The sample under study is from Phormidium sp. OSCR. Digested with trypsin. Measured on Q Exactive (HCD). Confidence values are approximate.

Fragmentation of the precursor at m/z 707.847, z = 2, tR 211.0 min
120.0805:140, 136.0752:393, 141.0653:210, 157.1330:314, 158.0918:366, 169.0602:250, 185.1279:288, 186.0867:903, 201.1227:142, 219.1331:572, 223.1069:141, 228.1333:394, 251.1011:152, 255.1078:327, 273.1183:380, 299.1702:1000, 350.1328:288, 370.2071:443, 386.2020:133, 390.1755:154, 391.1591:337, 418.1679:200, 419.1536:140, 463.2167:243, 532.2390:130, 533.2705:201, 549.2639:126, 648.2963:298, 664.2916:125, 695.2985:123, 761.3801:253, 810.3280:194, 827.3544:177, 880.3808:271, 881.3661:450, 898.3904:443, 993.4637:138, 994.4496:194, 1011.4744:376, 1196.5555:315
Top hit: ANSYIDYAINALS (low); ANSYLDYAINALS (low)
Annotation for the first candidate:
* 219.1331 = y2
* 186.0867 = b2
* 273.1183 = b3
* 549.2639 = b5
* 664.2916 = b6
* 827.3544 = b7
* 898.3904 = b8
* 1011.4744 = b9
* 1196.5555 = b11
* 201.1227 = y2-H2O
* 386.2020 = y4-H2O
* 169.0602 = b2-NH3
* 255.1078 = b3-H2O
* 418.1679 = b4-H2O
* 419.1536 = b4-NH3
* 532.2390 = b5-NH3
* 810.3280 = b7-NH3
* 880.3808 = b8-H2O
* 881.3661 = b8-NH3
* 993.4637 = b9-H2O
* 994.4496 = b9-NH3
* 158.0918 = a2
* 157.1330 = internal-AI-CO
* 185.1279 = internal-AI
* 223.1069 = internal-SY-CO
* 228.1333 = internal-IN
* 251.1011 = internal-SY
* 299.1702 = internal-AIN
* 350.1328 = internal-DYA
* 370.2071 = internal-AINA
* 463.2167 = internal-IDYA
* 136.0752 = imm. Y